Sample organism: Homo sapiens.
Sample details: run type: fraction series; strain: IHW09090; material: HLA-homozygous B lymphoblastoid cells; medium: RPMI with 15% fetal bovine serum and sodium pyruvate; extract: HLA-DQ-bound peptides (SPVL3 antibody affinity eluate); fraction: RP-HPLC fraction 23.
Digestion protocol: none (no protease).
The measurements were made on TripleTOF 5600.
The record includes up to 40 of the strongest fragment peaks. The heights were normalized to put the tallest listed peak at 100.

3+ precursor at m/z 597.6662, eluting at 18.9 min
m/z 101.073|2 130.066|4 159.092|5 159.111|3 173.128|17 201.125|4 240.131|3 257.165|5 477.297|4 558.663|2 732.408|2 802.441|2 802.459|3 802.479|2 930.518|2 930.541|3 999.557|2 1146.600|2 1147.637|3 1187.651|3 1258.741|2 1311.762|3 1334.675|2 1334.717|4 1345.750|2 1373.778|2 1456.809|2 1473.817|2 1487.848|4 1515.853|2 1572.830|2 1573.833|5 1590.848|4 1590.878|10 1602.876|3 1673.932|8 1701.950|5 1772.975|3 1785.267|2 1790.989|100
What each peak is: 1187.65: y11, 1334.72: y12, 1590.88: y14, 201.13: b2, 1258.74: b11, 1515.85: b13, 1602.88: b14, 1701.95: b15, 1573.83: y14-NH3, 999.56: b9-H2O, 1311.76: b12-H2O, 173.13: a2, 1487.85: a13, 1790.99: precursor, 159.09: Imm-W
Top candidate: SIQKFGERALKAWSVA - strong
Modifications: none
Chemical formula: C82H131N23O22
Monoisotopic mass: 1789.9839 Da
Backbone bonds with an ion: 7 of 15
Source protein: Albumin (ALB, P02769)
Position in protein: 225-240
Taxon: Bos taurus